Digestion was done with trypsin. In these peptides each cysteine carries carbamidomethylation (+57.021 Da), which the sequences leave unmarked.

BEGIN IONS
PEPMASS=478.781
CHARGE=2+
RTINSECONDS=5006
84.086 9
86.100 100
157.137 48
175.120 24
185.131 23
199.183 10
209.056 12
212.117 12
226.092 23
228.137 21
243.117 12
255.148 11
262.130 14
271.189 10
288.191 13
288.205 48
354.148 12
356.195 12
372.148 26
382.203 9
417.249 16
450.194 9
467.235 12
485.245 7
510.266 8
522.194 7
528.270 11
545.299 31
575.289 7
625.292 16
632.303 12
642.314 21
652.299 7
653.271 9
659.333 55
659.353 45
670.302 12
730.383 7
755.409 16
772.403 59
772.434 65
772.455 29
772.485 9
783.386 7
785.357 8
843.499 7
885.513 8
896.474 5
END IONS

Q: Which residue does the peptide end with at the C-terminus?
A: The residue is arginine (R).

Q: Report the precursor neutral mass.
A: First m/z − 1.00728, then × 2: 955.547 Da.

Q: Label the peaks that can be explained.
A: {"175.12": "y1 +R", "288.21": "y2 +L", "417.25": "y3 +E", "545.30": "y4 +Q", "659.35": "y5 +N", "772.43": "y6 +L", "885.51": "y7 +L", "185.13": "b2 +AL", "642.31": "y5-NH3", "755.41": "y6-NH3", "157.14": "a2", "356.20": "LNQ internal", "86.10": "immonium L/I"}

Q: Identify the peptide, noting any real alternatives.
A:
* ALLNQELR, 0.99